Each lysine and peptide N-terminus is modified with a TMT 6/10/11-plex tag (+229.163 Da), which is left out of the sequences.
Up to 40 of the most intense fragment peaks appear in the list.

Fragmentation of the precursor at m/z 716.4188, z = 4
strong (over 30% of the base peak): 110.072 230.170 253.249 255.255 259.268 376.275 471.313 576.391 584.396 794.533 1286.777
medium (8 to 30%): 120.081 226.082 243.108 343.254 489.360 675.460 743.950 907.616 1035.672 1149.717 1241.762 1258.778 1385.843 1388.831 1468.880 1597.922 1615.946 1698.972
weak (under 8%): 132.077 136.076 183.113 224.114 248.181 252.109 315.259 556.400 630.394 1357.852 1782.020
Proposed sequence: IQLPLLQNHVTETTQNQVSIK
Match probability: 0.99
Mass error: +2.8 ppm | Source protein: DPP6 N-terminal domain-like protein (KIW84_052592, A0A9D4WS58) | Protein positions: 139-159 | Organism: Pisum sativum | Measured neutral mass: 2861.646 Da
Ion assignments: [(110.072, "imm. H"), (224.114, "internal NH-CO"), (230.170, "whole tag"), (243.108, "internal QN"), (252.109, "internal NH"), (315.259, "a1"), (343.254, "b1"), (376.275, "y1"), (471.313, "b2"), (489.360, "y2"), (556.400, "a3"), (576.391, "y3"), (584.396, "b3"), (675.460, "y4"), (743.950, "b11++"), (794.533, "b5"), (907.616, "b6"), (1035.672, "b7"), (1149.717, "b8"), (1258.778, "a9"), (1286.777, "b9"), (1357.852, "a10"), (1385.843, "b10"), (1468.880, "b11-H2O"), (1597.922, "b12-H2O"), (1615.946, "b12"), (1698.972, "b13-H2O")]

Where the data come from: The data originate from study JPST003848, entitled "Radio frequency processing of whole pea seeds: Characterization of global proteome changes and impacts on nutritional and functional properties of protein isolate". Species sampled: Lathyrus oleraceus subsp. oleraceus. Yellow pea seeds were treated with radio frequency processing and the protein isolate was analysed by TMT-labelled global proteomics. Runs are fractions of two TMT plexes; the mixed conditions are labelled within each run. The sample: material: seed protein isolate. The protease here was trypsin. The peptides were measured on Q Exactive.